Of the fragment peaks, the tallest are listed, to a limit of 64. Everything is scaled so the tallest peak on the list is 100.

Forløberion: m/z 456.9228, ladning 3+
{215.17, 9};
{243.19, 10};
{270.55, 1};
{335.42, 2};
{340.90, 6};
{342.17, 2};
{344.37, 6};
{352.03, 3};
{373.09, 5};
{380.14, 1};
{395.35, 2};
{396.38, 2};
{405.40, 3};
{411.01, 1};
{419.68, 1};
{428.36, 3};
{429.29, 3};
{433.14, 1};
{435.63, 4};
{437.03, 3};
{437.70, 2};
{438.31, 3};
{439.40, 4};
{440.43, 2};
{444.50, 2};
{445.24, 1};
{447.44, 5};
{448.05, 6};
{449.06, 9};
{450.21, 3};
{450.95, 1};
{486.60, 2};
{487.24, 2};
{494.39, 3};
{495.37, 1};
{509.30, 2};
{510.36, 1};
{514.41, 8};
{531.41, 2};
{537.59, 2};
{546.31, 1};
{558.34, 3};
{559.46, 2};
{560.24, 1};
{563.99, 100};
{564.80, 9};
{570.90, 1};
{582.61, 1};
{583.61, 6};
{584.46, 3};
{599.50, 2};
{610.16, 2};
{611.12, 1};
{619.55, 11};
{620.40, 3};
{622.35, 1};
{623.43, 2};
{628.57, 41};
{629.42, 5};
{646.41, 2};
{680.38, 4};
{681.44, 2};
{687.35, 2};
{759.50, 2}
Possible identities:
1) IEVMHLDLASLK 0.99
Modifications: none | Molecular formula: C61H105N15O18S | Error: -1.2 ppm | Backbone bonds with an ion: 4 of 11 | Precursor neutral mass: 1367.747 Da | Order not shown by the fragments: V3-M4, L6-K12
Fragment annotation:
{215.17, 9} = a2+;
{243.19, 10} = b2+ or y2-NH3+;
{270.55, 1} = n/a;
{335.42, 2} = n/a;
{340.90, 6} = n/a;
{342.17, 2} = n/a;
{344.37, 6} = n/a;
{352.03, 3} = n/a;
{373.09, 5} = n/a;
{380.14, 1} = n/a;
{395.35, 2} = n/a;
{396.38, 2} = n/a;
{405.40, 3} = n/a;
{411.01, 1} = n/a;
{419.68, 1} = n/a;
{428.36, 3} = n/a;
{429.29, 3} = n/a;
{433.14, 1} = n/a;
{435.63, 4} = n/a;
{437.03, 3} = n/a;
{437.70, 2} = n/a;
{438.31, 3} = n/a;
{439.40, 4} = n/a;
{440.43, 2} = n/a;
{444.50, 2} = n/a;
{445.24, 1} = n/a;
{447.44, 5} = n/a;
{448.05, 6} = n/a;
{449.06, 9} = y8++;
{450.21, 3} = n/a;
{450.95, 1} = n/a;
{486.60, 2} = n/a;
{487.24, 2} = n/a;
{494.39, 3} = n/a;
{495.37, 1} = n/a;
{509.30, 2} = n/a;
{510.36, 1} = n/a;
{514.41, 8} = n/a;
{531.41, 2} = n/a;
{537.59, 2} = n/a;
{546.31, 1} = n/a;
{558.34, 3} = n/a;
{559.46, 2} = n/a;
{560.24, 1} = n/a;
{563.99, 100} = y10++;
{564.80, 9} = n/a;
{570.90, 1} = n/a;
{582.61, 1} = n/a;
{583.61, 6} = n/a;
{584.46, 3} = n/a;
{599.50, 2} = n/a;
{610.16, 2} = n/a;
{611.12, 1} = n/a;
{619.55, 11} = y11-H2O++;
{620.40, 3} = n/a;
{622.35, 1} = n/a;
{623.43, 2} = n/a;
{628.57, 41} = y11++;
{629.42, 5} = n/a;
{646.41, 2} = n/a;
{680.38, 4} = n/a;
{681.44, 2} = n/a;
{687.35, 2} = n/a;
{759.50, 2} = y7+

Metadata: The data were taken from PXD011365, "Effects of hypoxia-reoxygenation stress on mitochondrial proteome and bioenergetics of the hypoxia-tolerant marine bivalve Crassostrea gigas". The sample was taken from Magallana gigas. Sample conditions: material: gill mitochondria; extract: phosphoprotein-enriched mitochondrial proteins. Proteolytic enzyme: trypsin. MS2 resolution: low (0.5 m/z tolerance).